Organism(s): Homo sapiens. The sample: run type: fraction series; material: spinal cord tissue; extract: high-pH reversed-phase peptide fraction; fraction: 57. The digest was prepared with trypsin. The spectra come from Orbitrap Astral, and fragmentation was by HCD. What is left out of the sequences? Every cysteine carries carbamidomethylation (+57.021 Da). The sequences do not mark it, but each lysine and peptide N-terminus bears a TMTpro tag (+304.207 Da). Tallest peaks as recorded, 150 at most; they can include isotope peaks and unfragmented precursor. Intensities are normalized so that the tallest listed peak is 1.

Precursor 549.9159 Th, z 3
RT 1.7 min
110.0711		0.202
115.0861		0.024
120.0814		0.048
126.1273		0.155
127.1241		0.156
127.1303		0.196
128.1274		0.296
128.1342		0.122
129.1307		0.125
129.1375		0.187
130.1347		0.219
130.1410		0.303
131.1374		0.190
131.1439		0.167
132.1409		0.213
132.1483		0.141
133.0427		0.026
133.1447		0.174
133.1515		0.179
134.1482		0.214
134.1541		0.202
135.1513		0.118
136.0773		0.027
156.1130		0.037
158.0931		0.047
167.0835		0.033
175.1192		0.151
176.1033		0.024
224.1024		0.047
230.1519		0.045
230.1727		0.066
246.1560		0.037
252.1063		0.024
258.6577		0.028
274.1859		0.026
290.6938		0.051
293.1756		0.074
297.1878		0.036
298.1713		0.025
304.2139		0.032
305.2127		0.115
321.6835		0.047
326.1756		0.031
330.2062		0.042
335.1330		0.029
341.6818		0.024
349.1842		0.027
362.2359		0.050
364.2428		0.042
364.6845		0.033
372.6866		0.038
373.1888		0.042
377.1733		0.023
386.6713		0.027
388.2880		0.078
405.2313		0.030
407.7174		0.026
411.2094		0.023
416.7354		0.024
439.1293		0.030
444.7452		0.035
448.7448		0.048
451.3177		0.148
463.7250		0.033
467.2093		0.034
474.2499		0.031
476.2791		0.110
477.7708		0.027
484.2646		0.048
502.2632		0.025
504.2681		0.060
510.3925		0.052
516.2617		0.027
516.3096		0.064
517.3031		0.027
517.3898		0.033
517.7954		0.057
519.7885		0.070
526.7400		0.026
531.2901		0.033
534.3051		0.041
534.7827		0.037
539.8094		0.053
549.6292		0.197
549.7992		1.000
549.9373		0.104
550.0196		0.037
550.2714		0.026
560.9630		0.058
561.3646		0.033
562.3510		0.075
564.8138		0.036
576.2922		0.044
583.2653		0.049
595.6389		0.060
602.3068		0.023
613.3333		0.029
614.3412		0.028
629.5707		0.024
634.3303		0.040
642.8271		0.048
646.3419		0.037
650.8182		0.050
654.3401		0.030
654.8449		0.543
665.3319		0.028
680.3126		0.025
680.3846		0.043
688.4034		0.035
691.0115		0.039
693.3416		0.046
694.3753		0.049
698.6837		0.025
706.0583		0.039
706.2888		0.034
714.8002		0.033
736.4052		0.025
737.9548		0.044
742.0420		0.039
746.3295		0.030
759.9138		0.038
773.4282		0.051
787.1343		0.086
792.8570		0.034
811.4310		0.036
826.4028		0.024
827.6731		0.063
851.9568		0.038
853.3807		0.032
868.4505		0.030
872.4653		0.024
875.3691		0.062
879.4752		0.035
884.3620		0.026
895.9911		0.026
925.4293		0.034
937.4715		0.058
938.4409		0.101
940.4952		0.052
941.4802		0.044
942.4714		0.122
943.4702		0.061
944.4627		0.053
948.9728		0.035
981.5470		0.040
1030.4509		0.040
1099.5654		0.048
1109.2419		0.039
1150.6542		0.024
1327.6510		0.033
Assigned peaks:
* 175.1192 = y1 +R
* 583.2653 = y4 +CFT
* 746.3295 = y5 +Y
* 875.3691 = y6 +E
* 362.2359 = b1 +G
* 476.2791 = b2 +N
* 613.3333 = b3 +H
* 158.0931 = y1-NH3
* 110.0711 = imm. H
* 120.0814 = imm. F
* 133.0427 = imm. C(cam)
* 136.0773 = imm. Y
* 305.2127 = intact tag
* 126.1273 = reporter ion
* 127.1241 = reporter ion
* 127.1303 = reporter ion
* 128.1274 = reporter ion
* 128.1342 = reporter ion
* 129.1307 = reporter ion
* 129.1375 = reporter ion
* 130.1347 = reporter ion
* 130.1410 = reporter ion
* 131.1374 = reporter ion
* 131.1439 = reporter ion
* 132.1409 = reporter ion
* 132.1483 = reporter ion
* 133.1447 = reporter ion
* 133.1515 = reporter ion
* 134.1482 = reporter ion
* 134.1541 = reporter ion
* 135.1513 = reporter ion
Putative peptide: GNHCEYCFTR
Confidence in the match: 0.99
Next best: none
Formula: C63[13C]7H103N19[15N]2O21S2; Calculated mass: 1646.7254 Da; Precursor mass error: +0.3 ppm; Cleavages seen: 7 of 9; Protein match: N-lysine methyltransferase SMYD2 (SMYD2, Q9NRG4); Residues: 49-58; Organism: Homo sapiens; Observed mass: 1646.726 Da